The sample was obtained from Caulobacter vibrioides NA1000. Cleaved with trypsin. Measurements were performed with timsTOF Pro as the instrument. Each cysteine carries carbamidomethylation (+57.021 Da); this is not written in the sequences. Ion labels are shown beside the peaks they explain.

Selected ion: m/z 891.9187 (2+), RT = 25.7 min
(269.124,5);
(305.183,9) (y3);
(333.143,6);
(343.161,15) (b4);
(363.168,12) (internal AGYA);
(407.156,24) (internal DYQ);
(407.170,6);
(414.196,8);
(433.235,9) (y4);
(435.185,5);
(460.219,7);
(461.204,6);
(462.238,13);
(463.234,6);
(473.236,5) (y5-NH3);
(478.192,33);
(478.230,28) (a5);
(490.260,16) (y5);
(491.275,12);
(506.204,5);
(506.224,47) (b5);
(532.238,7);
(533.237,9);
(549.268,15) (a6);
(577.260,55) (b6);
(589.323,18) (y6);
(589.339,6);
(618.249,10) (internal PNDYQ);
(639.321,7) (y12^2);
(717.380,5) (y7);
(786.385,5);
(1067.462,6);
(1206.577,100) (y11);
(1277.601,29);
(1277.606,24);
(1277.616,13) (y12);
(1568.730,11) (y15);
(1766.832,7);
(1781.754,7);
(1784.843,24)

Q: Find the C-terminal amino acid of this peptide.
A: Lysine, i.e. K.

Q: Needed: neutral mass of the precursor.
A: 1781.823 Da, from (m/z − 1.00728) × 2.

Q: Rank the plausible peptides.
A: VDAGYAPNDYQVGQTGK - 99%

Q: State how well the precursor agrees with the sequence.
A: The error is +0.5 ppm relative to the theoretical m/z of 891.9183.

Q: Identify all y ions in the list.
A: y3, y4, y5, y6, y7, y11, y12 and y15.